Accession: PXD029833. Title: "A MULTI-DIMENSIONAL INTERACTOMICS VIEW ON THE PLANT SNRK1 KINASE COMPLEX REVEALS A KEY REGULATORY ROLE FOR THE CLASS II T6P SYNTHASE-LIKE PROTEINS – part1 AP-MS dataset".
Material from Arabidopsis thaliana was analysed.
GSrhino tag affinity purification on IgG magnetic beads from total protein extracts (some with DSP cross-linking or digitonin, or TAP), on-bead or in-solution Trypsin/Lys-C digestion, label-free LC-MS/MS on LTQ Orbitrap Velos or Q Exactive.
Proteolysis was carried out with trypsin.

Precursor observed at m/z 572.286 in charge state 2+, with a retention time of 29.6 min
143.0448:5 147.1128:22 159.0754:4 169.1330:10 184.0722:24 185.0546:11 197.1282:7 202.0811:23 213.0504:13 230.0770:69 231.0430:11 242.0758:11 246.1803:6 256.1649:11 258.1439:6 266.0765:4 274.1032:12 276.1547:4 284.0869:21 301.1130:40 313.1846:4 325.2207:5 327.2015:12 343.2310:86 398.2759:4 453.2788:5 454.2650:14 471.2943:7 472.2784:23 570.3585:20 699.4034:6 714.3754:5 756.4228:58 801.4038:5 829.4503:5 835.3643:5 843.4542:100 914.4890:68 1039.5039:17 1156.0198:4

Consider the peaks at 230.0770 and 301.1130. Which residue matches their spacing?
The spacing of 71.0360 matches alanine (A), whose residue mass is 71.0371.

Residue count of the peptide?
Residues: 11.

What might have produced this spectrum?
NDASGEVQPVK
Assignment confidence: 99%

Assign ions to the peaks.
- y1, 147.1128
- int AS, 159.0754
- int PV-CO, 169.1330
- int PV, 197.1282
- a2, 202.0811
- b2-NH3, 213.0504
- b2, 230.0770
- y2, 246.1803
- int DAS, 274.1032
- b3-NH3, 284.0869
- b3, 301.1130
- y3-H2O, 325.2207
- y3, 343.2310
- y4-H2O, 453.2788
- y4-NH3, 454.2650
- y4, 471.2943
- y5, 570.3585
- y6, 699.4034
- y7, 756.4228
- y8, 843.4542
- y9, 914.4890

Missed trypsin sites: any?
None were missed.

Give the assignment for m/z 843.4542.
m/z 843.4542 is assigned as y8, that is, the last 8 residues (SGEVQPVK), charge 1+.